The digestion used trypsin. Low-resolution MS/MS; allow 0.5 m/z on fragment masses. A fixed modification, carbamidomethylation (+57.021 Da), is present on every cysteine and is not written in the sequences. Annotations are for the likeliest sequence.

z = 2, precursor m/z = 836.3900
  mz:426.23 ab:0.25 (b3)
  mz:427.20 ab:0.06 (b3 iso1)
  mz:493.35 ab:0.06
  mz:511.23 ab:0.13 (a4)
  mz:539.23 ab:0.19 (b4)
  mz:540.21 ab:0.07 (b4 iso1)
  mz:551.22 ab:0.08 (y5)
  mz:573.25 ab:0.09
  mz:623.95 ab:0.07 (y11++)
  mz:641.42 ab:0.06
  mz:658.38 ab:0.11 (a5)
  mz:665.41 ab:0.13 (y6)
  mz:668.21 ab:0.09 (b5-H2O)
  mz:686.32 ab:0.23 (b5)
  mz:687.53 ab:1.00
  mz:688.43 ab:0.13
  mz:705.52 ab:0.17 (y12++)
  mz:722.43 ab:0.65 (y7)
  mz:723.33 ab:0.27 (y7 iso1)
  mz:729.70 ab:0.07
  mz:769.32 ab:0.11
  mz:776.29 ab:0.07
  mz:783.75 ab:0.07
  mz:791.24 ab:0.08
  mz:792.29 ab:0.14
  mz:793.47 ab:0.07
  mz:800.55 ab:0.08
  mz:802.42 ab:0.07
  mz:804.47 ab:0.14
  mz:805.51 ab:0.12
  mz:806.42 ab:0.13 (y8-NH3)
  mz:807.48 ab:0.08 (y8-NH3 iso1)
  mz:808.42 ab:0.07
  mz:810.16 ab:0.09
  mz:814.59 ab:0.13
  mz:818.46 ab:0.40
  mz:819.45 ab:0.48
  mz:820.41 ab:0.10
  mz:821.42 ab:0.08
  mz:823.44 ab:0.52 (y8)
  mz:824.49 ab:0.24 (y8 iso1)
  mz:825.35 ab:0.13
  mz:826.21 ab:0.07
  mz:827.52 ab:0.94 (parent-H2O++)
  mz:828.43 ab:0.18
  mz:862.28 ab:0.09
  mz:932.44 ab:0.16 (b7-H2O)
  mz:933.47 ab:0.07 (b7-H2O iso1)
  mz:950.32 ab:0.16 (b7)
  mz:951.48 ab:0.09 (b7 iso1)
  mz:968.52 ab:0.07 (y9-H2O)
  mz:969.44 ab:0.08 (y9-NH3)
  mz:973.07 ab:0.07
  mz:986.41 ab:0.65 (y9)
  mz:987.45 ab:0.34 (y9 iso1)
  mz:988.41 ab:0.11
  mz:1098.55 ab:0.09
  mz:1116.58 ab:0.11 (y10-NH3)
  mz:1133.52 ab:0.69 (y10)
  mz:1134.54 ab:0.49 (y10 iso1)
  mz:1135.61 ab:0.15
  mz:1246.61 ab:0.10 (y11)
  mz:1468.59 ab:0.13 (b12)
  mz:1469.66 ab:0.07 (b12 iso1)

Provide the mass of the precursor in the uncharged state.
The expression (m/z − 1.00728) × 2 evaluates to 1670.765 Da.

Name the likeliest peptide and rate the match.
FDYIFYTGNTM(ox)VGK, very strong

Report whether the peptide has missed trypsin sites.
The peptide contains none.